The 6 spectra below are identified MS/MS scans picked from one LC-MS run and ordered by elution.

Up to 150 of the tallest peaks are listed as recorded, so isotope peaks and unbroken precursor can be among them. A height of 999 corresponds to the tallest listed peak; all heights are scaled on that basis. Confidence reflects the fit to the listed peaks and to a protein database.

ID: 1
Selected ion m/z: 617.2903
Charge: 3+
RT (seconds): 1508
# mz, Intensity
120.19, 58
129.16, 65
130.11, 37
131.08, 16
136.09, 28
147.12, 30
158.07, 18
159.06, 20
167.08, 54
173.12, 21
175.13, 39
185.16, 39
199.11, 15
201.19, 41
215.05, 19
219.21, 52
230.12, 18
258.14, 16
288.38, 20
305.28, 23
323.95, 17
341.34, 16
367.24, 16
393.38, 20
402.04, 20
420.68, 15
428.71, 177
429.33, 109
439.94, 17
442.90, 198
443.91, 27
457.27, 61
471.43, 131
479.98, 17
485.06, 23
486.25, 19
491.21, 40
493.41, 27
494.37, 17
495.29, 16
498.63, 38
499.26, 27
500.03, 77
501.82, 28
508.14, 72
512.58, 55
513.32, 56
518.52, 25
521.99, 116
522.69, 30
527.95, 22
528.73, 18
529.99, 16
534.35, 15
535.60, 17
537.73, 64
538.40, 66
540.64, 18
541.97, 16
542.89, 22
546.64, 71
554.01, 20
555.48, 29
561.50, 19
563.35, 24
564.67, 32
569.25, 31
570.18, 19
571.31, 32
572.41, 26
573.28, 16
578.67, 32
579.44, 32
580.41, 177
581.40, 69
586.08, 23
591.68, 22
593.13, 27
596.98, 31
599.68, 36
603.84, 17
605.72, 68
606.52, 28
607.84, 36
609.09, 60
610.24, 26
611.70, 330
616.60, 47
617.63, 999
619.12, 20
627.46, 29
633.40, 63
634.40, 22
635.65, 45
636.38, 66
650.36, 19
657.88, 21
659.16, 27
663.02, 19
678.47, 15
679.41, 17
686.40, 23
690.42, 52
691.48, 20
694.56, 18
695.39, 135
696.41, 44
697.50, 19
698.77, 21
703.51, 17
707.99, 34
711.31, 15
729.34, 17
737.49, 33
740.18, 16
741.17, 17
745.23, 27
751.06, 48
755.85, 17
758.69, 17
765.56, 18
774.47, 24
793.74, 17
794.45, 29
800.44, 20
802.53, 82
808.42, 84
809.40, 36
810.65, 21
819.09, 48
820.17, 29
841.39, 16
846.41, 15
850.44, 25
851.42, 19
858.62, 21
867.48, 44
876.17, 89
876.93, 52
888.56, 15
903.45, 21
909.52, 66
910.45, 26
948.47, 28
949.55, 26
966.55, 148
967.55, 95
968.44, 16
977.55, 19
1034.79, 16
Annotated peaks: 120.19 = imm F, 175.13 = y1, 219.21 = a2, 442.90 = b7 2+, 471.43 = b8 2+, 493.41 = y4, 521.99 = b9 2+, 563.35 = y5-NH3, 580.41 = y5, 581.40 = y5 isotope, 611.70 = parent-H2O 3+, 633.40 = b5, 634.40 = b5 isotope, 679.41 = b12 2+, 690.42 = b6, 691.48 = b6 isotope, 695.39 = y6, 696.41 = y6 isotope, 707.99 = b13 2+, 802.53 = y14 2+, 808.42 = y7, 809.40 = y7 isotope, 876.17 = y15 2+, 909.52 = y8, 910.45 = y8 isotope, 966.55 = y9, 967.55 = y9 isotope
Peptide matches:
  VFDRDGH[Carbamidomethyl]GTIDSGNFR [strong]
Modifications: carbamidomethylation on H7
Theoretical neutral mass: 1848.8503 Da
Bonds covered: 12 of 15
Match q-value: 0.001

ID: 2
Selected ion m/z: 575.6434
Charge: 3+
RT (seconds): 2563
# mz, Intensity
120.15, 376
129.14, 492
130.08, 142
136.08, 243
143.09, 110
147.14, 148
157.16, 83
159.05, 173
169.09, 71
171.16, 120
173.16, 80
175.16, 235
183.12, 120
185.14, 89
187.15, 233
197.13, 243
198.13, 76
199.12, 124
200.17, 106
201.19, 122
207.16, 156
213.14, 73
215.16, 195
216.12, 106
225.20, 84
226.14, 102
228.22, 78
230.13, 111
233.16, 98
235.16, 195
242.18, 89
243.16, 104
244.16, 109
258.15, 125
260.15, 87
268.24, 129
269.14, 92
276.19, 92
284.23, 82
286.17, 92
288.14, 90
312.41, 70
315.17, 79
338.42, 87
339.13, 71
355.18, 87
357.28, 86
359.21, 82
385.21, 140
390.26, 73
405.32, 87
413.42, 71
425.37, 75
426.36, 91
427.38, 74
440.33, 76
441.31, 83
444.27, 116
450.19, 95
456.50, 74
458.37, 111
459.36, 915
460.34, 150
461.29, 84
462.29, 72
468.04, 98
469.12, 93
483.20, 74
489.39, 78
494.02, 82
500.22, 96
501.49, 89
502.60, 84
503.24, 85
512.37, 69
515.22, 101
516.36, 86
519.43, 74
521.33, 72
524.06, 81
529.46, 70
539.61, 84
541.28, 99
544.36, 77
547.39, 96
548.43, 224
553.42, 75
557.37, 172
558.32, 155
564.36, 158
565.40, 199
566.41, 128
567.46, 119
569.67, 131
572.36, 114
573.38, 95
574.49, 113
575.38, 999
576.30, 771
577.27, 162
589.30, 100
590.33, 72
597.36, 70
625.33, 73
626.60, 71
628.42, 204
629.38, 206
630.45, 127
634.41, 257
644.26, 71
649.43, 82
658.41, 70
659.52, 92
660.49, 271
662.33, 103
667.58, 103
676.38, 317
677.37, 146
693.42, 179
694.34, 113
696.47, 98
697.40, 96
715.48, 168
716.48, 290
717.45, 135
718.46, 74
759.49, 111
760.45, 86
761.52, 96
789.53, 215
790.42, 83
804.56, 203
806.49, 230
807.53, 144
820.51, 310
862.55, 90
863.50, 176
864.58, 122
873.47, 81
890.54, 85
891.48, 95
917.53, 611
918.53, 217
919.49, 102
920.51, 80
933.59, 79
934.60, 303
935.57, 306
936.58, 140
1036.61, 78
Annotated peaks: 120.15 = imm F, 129.14 = a1, 136.08 = imm Y, 157.16 = y1-H2O, 175.16 = y1, 357.28 = a3, 385.21 = b3, 459.36 = y7-H2O 2+ or b7 2+, 547.39 = y4-NH3, 548.43 = b4, 564.36 = y4, 658.41 = b5-H2O, 676.38 = b5, 677.37 = b5 isotope, 693.42 = y5, 806.49 = y6, 807.53 = y6 isotope, 935.57 = y7, 936.58 = y7 isotope
Peptide matches:
  RLDYQLELENFKR picked at isotope +1 [very strong]
Modifications: none
Theoretical neutral mass: 1722.9053 Da
Bonds covered: 8 of 12
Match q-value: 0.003

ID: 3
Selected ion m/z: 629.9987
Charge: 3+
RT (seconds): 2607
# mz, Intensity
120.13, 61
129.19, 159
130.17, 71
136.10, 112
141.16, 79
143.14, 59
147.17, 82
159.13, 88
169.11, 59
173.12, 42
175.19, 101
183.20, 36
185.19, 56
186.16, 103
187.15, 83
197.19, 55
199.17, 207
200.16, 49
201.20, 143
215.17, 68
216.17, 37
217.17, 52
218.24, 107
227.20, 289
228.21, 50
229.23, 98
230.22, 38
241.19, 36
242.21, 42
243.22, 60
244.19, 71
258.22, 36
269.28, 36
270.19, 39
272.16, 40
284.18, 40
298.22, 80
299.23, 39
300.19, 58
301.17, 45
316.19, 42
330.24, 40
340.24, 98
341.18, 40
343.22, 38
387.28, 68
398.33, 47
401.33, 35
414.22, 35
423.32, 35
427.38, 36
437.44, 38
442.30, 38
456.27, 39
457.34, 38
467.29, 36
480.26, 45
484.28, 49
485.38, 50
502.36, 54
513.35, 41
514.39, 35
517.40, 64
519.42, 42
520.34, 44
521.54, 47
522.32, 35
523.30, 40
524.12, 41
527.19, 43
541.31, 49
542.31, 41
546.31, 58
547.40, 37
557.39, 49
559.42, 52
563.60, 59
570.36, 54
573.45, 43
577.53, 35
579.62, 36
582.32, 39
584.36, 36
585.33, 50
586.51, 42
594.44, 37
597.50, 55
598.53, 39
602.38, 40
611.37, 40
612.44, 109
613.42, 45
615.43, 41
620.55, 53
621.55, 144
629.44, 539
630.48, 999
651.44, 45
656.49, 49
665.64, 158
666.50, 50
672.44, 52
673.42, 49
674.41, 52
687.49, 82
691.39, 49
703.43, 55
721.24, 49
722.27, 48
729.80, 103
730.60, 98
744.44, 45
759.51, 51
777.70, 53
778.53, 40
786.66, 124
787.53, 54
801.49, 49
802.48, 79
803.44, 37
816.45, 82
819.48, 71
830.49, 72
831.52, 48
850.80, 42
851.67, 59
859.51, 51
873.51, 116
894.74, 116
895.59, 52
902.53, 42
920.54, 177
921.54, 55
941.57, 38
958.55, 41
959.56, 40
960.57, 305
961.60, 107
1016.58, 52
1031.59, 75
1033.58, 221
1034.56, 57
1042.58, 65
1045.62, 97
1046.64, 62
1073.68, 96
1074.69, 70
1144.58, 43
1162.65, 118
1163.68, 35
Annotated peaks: 175.19 = y1, 316.19 = b3, 387.28 = y3, 502.36 = y4, 523.30 = y9 2+, 615.43 = b6, 665.64 = y12 2+, 729.80 = y13 2+, 759.51 = y6, 786.66 = y14 2+, 830.49 = y7, 831.52 = y7 isotope, 894.74 = y16 2+, 958.55 = y8, 1045.62 = y9, 1046.64 = y9 isotope
Peptide matches:
  VSELEGNLSQAKEDVLR picked at isotope +1 [very strong]
Modifications: none
Theoretical neutral mass: 1885.9745 Da
Bonds covered: 12 of 16
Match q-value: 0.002

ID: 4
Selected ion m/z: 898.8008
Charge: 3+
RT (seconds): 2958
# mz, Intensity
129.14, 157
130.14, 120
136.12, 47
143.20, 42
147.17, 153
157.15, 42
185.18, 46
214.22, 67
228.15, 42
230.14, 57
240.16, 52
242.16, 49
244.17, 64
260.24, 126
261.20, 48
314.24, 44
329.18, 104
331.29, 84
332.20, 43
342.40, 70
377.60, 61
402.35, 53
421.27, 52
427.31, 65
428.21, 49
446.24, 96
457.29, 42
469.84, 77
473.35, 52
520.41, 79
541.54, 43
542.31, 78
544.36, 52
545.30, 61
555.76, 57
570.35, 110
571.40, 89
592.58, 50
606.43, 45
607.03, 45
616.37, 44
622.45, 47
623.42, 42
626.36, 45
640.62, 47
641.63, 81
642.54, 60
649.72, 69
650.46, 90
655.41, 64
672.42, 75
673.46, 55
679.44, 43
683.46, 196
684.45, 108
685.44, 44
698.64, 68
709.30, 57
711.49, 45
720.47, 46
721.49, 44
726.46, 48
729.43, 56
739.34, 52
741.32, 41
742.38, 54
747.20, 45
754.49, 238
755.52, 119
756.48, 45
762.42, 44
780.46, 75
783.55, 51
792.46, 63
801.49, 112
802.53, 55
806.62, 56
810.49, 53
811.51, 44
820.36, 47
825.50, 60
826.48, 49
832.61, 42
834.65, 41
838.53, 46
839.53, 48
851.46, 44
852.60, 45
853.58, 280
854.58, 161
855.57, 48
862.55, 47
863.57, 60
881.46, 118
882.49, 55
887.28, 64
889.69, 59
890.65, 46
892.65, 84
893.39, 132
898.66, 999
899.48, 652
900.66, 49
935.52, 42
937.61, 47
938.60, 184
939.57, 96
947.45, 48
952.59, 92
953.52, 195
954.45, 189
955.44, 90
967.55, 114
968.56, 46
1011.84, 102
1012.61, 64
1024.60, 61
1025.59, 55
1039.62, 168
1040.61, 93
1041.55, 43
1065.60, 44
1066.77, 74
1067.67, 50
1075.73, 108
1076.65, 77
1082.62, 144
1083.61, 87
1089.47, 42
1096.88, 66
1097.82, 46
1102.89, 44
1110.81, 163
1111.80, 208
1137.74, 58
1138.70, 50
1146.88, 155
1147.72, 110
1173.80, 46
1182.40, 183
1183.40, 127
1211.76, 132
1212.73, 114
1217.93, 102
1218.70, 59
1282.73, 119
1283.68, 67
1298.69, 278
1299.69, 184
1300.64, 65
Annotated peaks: 129.14 = a1 or y1-H2O, 147.17 = y1, 214.22 = b2, 260.24 = y2, 314.24 = y3-NH3, 329.18 = b3, 331.29 = y3, 342.40 = b6 2+, 402.35 = y4, 427.31 = b8 2+, 457.29 = b4, 473.35 = y5, 544.36 = y6, 570.35 = b5, 592.58 = b11 2+, 672.42 = y7, 683.46 = b6, 684.45 = b6 isotope, 698.64 = y14 2+, 754.49 = b7, 755.52 = b7 isotope, 792.46 = b15 2+, 801.49 = y8, 802.53 = y8 isotope, 806.62 = y16 2+, 853.58 = b8, 854.58 = b8 isotope, 892.65 = parent-H2O 3+, 938.60 = y9, 939.57 = y9 isotope, 967.55 = b9, 968.56 = b9 isotope, 1011.84 = b19 2+, 1039.62 = y10, 1040.61 = y10 isotope, 1065.60 = b10-NH3, 1075.73 = b20 2+, 1082.62 = b10, 1083.61 = b10 isotope, 1146.88 = b22 2+, 1182.40 = b23 2+, 1211.76 = y12, 1212.73 = y12 isotope, 1217.93 = b24 2+, 1282.73 = y13, 1283.68 = y13 isotope, 1298.69 = b12, 1299.69 = b12 isotope
Peptide matches:
  RGDQILAVNDTDLATATHEQAAAALK picked at isotope +1 [very strong]
Modifications: none
Theoretical neutral mass: 2692.3780 Da
Bonds covered: 24 of 25
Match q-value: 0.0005

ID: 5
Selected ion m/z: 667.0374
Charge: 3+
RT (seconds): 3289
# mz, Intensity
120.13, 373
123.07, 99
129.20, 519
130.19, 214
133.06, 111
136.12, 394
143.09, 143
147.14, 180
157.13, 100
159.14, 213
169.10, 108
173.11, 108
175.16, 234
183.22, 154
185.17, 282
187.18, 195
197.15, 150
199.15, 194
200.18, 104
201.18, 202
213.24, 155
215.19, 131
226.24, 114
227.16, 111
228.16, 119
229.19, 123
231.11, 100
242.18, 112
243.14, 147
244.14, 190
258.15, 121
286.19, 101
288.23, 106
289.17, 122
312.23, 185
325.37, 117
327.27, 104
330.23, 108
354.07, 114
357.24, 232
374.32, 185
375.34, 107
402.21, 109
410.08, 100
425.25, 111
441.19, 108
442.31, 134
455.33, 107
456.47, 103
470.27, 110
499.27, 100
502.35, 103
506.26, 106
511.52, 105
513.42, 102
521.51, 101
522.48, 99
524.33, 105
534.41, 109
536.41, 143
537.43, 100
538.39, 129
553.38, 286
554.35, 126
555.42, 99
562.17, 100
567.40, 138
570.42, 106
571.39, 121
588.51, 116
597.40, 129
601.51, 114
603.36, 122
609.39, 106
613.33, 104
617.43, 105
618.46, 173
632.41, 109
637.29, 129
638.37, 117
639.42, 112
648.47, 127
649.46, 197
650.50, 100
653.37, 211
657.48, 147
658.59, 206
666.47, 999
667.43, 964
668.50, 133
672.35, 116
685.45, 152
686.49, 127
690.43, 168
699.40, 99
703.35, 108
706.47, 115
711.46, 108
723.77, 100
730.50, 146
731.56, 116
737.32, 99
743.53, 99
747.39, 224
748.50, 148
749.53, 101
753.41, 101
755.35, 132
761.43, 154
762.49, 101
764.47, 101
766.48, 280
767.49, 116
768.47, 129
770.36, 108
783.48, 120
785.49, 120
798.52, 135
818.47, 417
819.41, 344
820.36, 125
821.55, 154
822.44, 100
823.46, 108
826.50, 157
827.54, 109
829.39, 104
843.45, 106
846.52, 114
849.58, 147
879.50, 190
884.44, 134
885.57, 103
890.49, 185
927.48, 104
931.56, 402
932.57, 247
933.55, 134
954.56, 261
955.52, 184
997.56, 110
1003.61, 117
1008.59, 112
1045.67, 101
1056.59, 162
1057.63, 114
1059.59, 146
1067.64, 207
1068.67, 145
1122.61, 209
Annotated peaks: 147.14 = y1, 229.19 = y2-NH3, 242.18 = b2, 357.24 = b3, 374.32 = y3, 534.41 = b9 2+, 553.38 = b5, 554.35 = b5 isotope, 618.46 = y5, 648.47 = b6-H2O, 649.46 = b6-NH3, 650.50 = b6-NH3 isotope, 747.39 = y6, 818.47 = y7, 821.55 = y14 2+, 826.50 = b7, 827.54 = b7 isotope, 931.56 = y8, 932.57 = y8 isotope, 954.56 = b8, 955.52 = b8 isotope, 1067.64 = b9, 1068.67 = b9 isotope
Peptide matches:
  KLDPVIC[Carbamidomethyl]QIIAEEDKVK picked at isotope +1 [very strong]
Modifications: carbamidomethylation on C7
Theoretical neutral mass: 1997.0867 Da
Bonds covered: 11 of 16
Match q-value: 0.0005

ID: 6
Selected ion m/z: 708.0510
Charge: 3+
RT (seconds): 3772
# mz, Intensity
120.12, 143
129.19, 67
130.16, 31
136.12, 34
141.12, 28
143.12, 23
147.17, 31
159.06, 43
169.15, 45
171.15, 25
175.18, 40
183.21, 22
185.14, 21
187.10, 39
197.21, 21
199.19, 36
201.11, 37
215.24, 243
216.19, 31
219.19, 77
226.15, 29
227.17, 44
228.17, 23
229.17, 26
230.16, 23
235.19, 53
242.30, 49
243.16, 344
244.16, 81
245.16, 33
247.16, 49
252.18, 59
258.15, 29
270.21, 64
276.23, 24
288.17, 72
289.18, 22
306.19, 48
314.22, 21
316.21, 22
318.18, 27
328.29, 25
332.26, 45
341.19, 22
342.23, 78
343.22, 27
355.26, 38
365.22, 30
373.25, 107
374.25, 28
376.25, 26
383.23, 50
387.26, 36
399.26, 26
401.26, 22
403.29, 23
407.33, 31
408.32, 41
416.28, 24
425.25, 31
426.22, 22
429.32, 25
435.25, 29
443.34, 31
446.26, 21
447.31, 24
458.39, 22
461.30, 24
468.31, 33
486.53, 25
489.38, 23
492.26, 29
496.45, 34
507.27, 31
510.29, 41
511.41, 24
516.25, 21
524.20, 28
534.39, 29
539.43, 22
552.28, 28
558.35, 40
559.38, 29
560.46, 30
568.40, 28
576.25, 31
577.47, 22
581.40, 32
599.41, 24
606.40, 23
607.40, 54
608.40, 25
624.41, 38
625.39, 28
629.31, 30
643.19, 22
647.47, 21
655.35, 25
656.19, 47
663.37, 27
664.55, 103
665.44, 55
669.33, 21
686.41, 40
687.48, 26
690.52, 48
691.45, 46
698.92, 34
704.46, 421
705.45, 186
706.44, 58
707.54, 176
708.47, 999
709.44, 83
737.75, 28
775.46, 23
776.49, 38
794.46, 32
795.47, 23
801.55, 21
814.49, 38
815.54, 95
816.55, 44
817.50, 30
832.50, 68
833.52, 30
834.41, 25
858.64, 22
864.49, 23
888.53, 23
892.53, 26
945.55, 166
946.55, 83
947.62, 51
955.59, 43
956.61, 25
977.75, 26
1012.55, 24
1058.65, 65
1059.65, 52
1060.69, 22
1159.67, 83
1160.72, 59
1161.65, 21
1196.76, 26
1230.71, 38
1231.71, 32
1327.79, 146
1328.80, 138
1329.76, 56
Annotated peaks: 120.12 = imm F, 129.19 = y1-H2O, 147.17 = y1, 187.10 = y3 2+, 215.24 = a2, 243.16 = b2, 258.15 = y2-H2O, 276.23 = y2, 314.22 = a3, 342.23 = b3, 355.26 = y3-H2O, 373.25 = y3, 374.25 = y3 isotope, 489.38 = b4, 510.29 = y4, 607.40 = y5, 608.40 = y5 isotope, 647.47 = b6, 664.55 = y12 2+, 686.41 = y6-H2O, 704.46 = y6, 705.45 = y6 isotope, 776.49 = b7-H2O, 794.46 = b7, 814.49 = y7-H2O, 832.50 = y7, 833.52 = y7 isotope, 945.55 = y8, 946.55 = y8 isotope, 1058.65 = y9, 1059.65 = y9 isotope, 1159.67 = y10, 1160.72 = y10 isotope, 1230.71 = y11, 1231.71 = y11 isotope, 1327.79 = y12, 1328.80 = y12 isotope
Peptide matches:
  IEVFASFPATIIQPPHPEK picked at isotope +1 [very strong]
Modifications: none
Theoretical neutral mass: 2120.1306 Da
Bonds covered: 16 of 18
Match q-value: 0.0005

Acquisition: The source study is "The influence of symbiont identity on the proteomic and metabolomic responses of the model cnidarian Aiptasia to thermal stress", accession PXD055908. Derived from Exaiptasia diaphana. Conditions of this sample: material: host tissue fraction (symbionts removed). For digestion, trypsin was used. Peptides were fragmented with HCD and the spectra were recorded on Orbitrap Fusion Lumos. Expect fragment mass errors of up to 0.5 m/z.